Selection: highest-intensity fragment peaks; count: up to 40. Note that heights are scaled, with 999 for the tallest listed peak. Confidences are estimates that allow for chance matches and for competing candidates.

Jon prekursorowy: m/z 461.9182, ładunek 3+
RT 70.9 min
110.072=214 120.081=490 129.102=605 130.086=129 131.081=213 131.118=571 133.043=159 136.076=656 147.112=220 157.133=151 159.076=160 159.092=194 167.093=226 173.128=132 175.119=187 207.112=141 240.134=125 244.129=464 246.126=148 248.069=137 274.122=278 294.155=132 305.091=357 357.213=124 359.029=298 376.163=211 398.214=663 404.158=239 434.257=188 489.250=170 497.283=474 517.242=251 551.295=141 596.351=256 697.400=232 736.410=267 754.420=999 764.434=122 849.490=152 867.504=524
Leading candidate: LC[Carbamidomethyl]SGVLGTVVH[Carbamidomethyl]GK
Estimated probability: 0.70
Other candidates: none of these 0.30
Identified fragments: y7 = 754.42; y3 = 398.21; y1-H2O = 129.10; y8 = 867.50; y4 = 497.28; int. SGV = 244.13; int. C[Carbamidomethyl]SG = 305.09; b2 = 274.12; y7-H2O = 736.41; y5 = 596.35; b5 = 517.24; int. C[Carbamidomethyl]SGV = 404.16; y6 = 697.40; y1 = 147.11; Imm-H = 110.07; int. GT-CO = 131.08; y8 2+ = 434.26; a5 = 489.25; int. GT = 159.08; Imm-C(cam) = 133.04; y8-H2O = 849.49; a2 = 246.13; int. C[Carbamidomethyl]S = 248.07; int. VH[Carbamidomethyl] = 294.16; y1-NH3 = 130.09; int. SGVL = 357.21

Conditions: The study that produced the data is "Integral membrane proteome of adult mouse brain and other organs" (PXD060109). The biological source of the sample is Mus musculus. Experimental condition: genotype: wild type; material: bladder; extract: integral membrane fraction (carbonate-extracted); time: adult. Protease used: trypsin.